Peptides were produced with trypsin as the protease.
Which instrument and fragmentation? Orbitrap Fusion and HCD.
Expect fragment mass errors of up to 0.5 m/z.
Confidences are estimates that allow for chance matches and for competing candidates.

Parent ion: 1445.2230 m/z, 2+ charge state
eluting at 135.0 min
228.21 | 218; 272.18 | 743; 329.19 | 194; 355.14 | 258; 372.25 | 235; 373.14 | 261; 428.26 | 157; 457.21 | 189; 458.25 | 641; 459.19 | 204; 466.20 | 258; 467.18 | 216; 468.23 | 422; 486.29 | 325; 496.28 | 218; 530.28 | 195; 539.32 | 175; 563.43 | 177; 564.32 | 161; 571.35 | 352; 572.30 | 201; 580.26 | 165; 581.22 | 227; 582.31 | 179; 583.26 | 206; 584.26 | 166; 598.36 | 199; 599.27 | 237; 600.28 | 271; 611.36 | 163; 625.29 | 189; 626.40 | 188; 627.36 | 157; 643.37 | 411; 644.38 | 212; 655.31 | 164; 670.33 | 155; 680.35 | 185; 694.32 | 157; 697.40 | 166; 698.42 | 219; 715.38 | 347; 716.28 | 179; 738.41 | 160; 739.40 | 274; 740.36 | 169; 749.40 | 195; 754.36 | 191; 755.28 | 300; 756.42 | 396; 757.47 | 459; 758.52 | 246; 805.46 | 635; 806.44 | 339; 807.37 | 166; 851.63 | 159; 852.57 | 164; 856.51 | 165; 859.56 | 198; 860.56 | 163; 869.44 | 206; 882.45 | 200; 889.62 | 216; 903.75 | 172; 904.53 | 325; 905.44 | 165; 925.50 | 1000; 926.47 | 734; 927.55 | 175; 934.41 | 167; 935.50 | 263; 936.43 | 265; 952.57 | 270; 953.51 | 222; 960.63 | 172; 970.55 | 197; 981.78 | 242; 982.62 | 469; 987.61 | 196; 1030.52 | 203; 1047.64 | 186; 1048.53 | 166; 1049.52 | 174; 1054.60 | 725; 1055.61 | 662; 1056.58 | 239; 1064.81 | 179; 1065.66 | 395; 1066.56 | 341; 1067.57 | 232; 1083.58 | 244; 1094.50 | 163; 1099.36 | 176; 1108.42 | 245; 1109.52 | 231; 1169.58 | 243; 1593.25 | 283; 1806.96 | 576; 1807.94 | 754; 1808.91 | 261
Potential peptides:
#1 N(+0.98)GVTLNDGPTLPAGAELVDEPAWLWPR - 0.95
PTMs: deamidation on N1
Calculated monoisotopic mass: 2888.4345 Da
Bonds covered: 13 of 26
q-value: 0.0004
Order taken from the database: N1-T4, G8-P9, P12-V18, P21-A22, W25-R27
Assignments: [(272.18, "y2 or b3"), (355.14, "b4-H2O"), (373.14, "b4"), (458.25, "y3"), (459.19, "y3 13C"), (468.23, "b5-H2O"), (486.29, "b5"), (571.35, "y4"), (583.26, "b6-NH3"), (600.28, "b6"), (697.40, "b7-H2O"), (698.42, "b7-NH3"), (715.38, "b7"), (716.28, "b7 13C"), (739.40, "y5-H2O"), (740.36, "y5-H2O 13C"), (754.36, "b8-H2O"), (755.28, "b8-NH3"), (757.47, "y5"), (758.52, "y5 13C"), (869.44, "b9"), (925.50, "y7"), (926.47, "y7 13C"), (960.63, "y17++"), (970.55, "b10"), (1054.60, "y8"), (1083.58, "b11"), (1169.58, "y9"), (1806.96, "y16")]